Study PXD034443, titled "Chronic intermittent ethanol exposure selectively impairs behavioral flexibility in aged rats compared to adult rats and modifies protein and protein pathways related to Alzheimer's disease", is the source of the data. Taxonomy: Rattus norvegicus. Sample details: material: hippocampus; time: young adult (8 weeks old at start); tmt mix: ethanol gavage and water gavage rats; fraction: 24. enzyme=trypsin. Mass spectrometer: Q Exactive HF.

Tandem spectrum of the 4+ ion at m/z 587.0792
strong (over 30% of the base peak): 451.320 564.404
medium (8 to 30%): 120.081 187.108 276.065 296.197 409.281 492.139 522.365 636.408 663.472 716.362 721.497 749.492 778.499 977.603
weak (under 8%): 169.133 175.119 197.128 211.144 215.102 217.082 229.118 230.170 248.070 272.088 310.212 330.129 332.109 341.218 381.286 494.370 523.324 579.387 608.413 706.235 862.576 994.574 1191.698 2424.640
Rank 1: LPVVIGGLLDVDC[+57.0215]SEDVIK[+304.2071] (prob. 99%)
Modifications: carbamidomethylation on C13 and a TMTpro tag on K19; Elemental formula: C98[13C]7H178N22[15N]2O33S; Calculated monoisotopic mass: 2344.2884 Da; Precursor mass error: -0.3 ppm; Matched intensity: 92%; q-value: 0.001; Source protein: Clathrin heavy chain 1 (Cltc, P11442); Location: 812-830; Organism: Rattus norvegicus
Peak identities: 451.320 = y1, 564.404 = y2, 663.472 = y3, 778.499 = y4, 994.574 = y6, 211.144 = b2, 310.212 = b3, 409.281 = b4, 522.365 = b5, 579.387 = b6, 636.408 = b7, 749.492 = b8, 862.576 = b9, 977.603 = b10, 1191.698 = b12, 381.286 = a4, 494.370 = a5, 608.413 = a7, 721.497 = a8, 169.133 = internal-PV-CO, 187.108 = internal-DV-CO, 197.128 = internal-PV, 215.102 = internal-DV, 217.082 = internal-SE, 229.118 = internal-LD, 248.070 = internal-C[+57.0215]S, 276.065 = internal-DC[+57.0215], 296.197 = internal-PVV, 330.129 = internal-DVD, 332.109 = internal-SED, 341.218 = internal-IGGL, 492.139 = internal-DC[+57.0215]SE, 523.324 = internal-PVVIGG